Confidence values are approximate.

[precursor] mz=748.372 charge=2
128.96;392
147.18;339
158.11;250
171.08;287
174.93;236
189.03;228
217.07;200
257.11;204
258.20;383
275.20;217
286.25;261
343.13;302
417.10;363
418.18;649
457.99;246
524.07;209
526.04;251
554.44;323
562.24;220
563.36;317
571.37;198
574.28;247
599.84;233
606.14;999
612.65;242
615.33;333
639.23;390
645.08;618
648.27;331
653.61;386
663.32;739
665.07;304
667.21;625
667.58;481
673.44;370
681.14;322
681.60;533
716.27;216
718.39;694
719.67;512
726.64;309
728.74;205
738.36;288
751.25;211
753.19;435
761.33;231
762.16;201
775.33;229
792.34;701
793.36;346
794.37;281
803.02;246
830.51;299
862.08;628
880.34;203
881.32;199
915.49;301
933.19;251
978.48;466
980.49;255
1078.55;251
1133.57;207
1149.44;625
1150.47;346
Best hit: DEDGIHITPSGVQK
Confidence: confident
Other candidates: none in contention
PTMs: none; Theoretical neutral mass: 1494.7314 Da; Intensity explained: 15%; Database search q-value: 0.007; Protein: Methylthioribulose 1-phosphate dehydratase (Tery_4305, Q10WS4); Residues: 71-84; Precursor neutral mass: 1494.729 Da
Fragment assignments:
- y1 +K, 147.18
- y2 +Q, 275.20
- y6, 615.33
- y7 +T, 716.27
- b4, 417.10
- b6 +IH, 667.21
- b9 +ITP, 978.48
- y2-H2O, 257.11
- a2, 217.07
- a6, 639.23

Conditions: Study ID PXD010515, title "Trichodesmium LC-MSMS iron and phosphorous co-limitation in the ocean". The sample analysed here came from Trichodesmium erythraeum IMS101. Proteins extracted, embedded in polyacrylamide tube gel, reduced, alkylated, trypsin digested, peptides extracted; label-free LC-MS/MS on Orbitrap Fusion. The sample: strain: IMS101. The peptides come from proteins digested with trypsin. The mass spectrometer used for acquisition was Orbitrap Fusion. Expect fragment mass errors of up to 0.5 m/z.